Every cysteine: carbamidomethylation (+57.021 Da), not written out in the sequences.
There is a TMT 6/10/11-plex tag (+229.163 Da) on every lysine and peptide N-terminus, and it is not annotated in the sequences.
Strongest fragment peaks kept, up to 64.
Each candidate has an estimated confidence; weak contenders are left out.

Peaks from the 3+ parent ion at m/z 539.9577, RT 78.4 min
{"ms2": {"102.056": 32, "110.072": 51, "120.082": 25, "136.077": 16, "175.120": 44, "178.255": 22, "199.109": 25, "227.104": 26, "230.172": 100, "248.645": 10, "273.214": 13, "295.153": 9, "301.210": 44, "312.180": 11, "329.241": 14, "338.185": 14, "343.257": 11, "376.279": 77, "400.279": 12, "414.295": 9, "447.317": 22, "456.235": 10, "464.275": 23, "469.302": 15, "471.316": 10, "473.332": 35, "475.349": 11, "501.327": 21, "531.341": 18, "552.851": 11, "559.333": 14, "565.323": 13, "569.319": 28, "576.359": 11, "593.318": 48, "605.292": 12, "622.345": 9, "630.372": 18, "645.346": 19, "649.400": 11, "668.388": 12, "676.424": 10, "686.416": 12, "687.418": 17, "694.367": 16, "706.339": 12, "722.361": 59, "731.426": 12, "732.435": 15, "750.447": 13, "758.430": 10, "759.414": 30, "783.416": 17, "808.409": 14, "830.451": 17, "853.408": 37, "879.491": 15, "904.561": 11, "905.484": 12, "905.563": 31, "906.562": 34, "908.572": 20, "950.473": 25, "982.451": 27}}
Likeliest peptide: unknown

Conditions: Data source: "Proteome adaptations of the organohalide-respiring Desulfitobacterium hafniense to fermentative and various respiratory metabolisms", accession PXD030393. Taxon: Desulfitobacterium hafniense DCB-2. The sample: strain: DCB-2; material: cells; extract: OFF-Gel peptide fraction; fraction: 02. Peptides were generated by digestion with trypsin. Setup: Orbitrap Fusion Lumos, HCD.